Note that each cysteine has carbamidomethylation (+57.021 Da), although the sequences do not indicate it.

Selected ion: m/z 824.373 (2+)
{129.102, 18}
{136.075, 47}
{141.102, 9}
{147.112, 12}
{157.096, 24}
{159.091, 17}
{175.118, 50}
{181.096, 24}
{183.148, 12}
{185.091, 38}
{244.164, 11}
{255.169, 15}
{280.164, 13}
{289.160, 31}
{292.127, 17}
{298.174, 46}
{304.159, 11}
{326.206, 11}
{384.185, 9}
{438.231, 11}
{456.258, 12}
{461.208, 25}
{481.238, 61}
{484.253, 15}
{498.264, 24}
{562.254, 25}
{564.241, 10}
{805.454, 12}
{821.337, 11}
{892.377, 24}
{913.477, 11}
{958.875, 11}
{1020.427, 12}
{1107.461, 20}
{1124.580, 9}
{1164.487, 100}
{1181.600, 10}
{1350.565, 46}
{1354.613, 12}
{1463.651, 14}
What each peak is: 175.118 is y1 | 304.159 is y2 | 564.241 is y4 | 821.337 is y6 | 892.377 is y7 | 1020.427 is y8 | 1107.461 is y9 | 1164.487 is y10 | 1350.565 is y11 | 1463.651 is y12 | 185.091 is b2 | 298.174 is b3 | 484.253 is b4 | 280.164 is b3-H2O | 157.096 is a2 | 456.258 is a4 | 159.091 is imm(W)
Shortlist:
1. SPLWGSQAQEMEER, probability 0.99
Matched intensity: 52%
Bond coverage: 10 of 13
Protein: Paralemmin 3 (palm3, A0A671U4L7)
Organism: Sparus aurata
Order not shown by the fragments: S1-P2, Q9-E10, M11-E12

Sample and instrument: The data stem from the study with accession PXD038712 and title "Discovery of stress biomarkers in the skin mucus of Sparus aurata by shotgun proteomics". Species: Sparus aurata. Sample details: material: skin mucus; treatment: hypoxia. The protein sample was treated with trypsin for digestion. The mass spectrometer was Q Exactive.